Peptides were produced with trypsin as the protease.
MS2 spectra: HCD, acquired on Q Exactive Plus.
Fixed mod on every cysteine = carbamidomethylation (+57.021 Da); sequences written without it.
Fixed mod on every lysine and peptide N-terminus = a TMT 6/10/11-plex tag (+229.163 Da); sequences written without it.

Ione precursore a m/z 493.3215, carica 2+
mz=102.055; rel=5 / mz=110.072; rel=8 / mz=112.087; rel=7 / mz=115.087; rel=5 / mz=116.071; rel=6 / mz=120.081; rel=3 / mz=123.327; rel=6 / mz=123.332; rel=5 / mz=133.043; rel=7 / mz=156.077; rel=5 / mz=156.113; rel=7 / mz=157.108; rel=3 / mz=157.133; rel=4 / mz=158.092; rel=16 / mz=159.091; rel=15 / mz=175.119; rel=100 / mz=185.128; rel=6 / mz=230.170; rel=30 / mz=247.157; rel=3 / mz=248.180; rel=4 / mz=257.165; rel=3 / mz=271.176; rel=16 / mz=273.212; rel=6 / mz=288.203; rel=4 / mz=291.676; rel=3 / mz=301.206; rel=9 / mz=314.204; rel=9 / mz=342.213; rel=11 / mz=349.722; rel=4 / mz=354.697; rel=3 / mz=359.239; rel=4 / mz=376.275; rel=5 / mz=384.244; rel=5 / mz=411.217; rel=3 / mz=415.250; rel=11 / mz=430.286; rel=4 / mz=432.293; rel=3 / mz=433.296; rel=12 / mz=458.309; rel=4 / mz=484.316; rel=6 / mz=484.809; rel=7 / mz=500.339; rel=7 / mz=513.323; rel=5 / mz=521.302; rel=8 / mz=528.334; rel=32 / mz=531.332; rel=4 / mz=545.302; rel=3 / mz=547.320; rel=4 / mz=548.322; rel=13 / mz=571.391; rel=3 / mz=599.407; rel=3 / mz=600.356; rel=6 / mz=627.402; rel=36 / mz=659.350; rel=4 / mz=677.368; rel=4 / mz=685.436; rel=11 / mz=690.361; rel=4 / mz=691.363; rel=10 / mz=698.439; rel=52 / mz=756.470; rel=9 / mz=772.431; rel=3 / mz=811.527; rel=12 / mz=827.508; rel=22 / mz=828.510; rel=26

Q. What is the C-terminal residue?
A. Arginine (R)

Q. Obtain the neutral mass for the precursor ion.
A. The calculation (m/z − 1.00728) × 2 returns 984.628 Da.

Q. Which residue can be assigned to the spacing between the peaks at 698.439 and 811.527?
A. Here the gap is 113.088, a match for leucine or isoleucine (L/I) with its residue mass of 113.084.

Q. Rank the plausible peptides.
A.
#1 ANLVALR | 0.99

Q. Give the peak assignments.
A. [(175.119, "y(1)"), (698.439, "b(5)"), (627.402, "b(4)"), (528.334, "b(3)"), (230.170, "tag ion"), (158.092, "y(1)-NH3"), (271.176, "y(2)-NH3"), (811.527, "b(6)"), (342.213, "y(3)-NH3"), (685.436, "y(6)"), (415.250, "b(2)"), (301.206, "b(1)"), (484.809, "precursor-NH3^2"), (500.339, "a(3)"), (112.087, "immonium R-NH3"), (484.316, "precursor-H2O^2"), (273.212, "a(1)"), (185.128, "int. AL"), (359.239, "y(3)"), (157.133, "int. AL-CO"), (458.309, "y(4)"), (288.203, "y(2)"), (599.407, "a(4)"), (157.108, "y(1)-H2O"), (571.391, "y(5)")]